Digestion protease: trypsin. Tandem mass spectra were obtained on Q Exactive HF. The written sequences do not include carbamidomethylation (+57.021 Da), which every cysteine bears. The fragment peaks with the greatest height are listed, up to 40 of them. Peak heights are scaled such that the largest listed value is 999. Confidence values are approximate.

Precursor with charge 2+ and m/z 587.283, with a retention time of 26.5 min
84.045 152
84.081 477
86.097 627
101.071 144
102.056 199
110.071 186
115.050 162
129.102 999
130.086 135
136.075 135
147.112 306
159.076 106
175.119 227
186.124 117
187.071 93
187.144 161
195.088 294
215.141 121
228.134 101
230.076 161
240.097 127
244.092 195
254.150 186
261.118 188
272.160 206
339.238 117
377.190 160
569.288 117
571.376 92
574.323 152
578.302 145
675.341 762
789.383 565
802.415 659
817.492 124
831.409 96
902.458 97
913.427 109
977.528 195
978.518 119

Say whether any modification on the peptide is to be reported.
None to report.

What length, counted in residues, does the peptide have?
11 residues long.

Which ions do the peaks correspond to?
147.112 (y(1)), 574.323 (y(5)), 802.415 (y(7)), 115.050 (b(2)), 244.092 (b(3)), 129.102 (y(1)-H2O), 130.086 (y(1)-NH3), 84.045 (immonium E-H2O), 84.081 (immonium K-NH3), 86.097 (immonium L/I), 101.071 (immonium Q), 102.056 (immonium E)

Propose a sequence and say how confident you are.
GGEQPMGLQEK, confident